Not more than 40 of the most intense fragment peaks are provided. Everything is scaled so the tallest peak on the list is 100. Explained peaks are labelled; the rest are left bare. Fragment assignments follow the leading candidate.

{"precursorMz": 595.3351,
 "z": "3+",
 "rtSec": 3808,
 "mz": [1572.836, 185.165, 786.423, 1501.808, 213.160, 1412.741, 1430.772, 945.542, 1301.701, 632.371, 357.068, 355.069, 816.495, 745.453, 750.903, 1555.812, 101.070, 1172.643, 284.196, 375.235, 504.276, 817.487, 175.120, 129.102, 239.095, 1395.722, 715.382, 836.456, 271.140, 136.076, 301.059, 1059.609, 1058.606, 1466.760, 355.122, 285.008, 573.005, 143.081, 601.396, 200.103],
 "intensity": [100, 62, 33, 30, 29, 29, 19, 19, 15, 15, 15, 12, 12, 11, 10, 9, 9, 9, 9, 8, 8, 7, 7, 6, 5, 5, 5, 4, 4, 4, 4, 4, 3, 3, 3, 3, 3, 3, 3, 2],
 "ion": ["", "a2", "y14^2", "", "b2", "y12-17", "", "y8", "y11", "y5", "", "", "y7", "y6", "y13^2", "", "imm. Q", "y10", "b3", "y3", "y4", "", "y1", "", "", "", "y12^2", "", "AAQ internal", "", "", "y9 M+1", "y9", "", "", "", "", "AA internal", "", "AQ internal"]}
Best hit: LVAAQENLEAIKESIR
Confidence: high, 99%
Modified residues: none
Elemental formula: C77H134N22O26
Precursor mass error: -0.3 ppm
Matched intensity: 57%
Bonds covered: 13 of 15
Observed mass: 1782.983 Da
Order not fixed by the main ion series: L1-V2, S14-I15

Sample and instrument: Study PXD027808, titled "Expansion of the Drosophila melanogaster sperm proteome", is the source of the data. In terms of species, the sample is from Drosophila melanogaster. Sample details: strain: w1118; material: sperm from seminal vesicles; time: 7 days old; medium: cornmeal medium. Digestion enzyme: trypsin. Acquisition instrument: Q Exactive.